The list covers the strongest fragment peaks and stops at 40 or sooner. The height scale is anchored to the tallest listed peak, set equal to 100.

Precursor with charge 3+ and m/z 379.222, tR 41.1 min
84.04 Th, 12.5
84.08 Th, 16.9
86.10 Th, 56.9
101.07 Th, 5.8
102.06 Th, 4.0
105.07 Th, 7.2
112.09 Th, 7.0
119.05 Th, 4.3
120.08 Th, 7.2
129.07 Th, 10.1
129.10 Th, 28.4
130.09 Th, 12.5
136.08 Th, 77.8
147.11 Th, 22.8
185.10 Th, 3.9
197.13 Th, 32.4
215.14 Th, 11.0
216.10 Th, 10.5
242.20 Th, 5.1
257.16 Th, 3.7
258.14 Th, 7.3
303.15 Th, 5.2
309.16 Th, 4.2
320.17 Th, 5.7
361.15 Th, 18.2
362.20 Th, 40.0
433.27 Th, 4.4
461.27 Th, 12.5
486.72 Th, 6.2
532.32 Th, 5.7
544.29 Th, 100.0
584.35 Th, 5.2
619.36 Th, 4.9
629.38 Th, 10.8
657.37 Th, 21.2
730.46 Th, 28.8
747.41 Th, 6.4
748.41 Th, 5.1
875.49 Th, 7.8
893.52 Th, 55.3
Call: EIYRIVSQK - almost certain, 99%
Formula: C51H86N14O15
Bond coverage: 5 of 8
Ions assigned: 84.04 imm E-H2O | 84.08 imm K-NH3 | 86.10 imm L/I | 101.07 imm Q | 102.06 a1 | 112.09 imm R-NH3 | 129.10 y1-H2O | 130.09 y1-NH3 | 136.08 imm Y | 147.11 y1 | 215.14 a2 | 216.10 SQ internal | 257.16 y2-H2O | 258.14 y2-NH3 | 320.17 YR internal | 362.20 y3 | 461.27 y4 | 532.32 YRIV internal | 544.29 b4-H2O | 657.37 b5-H2O | 730.46 y6 | 893.52 y7

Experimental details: Material from Homo sapiens was analysed. Sample details: extract: MHC class I immunoprecipitated peptides. No protease was added before measurement. Mass spectrometer used: orbitrap.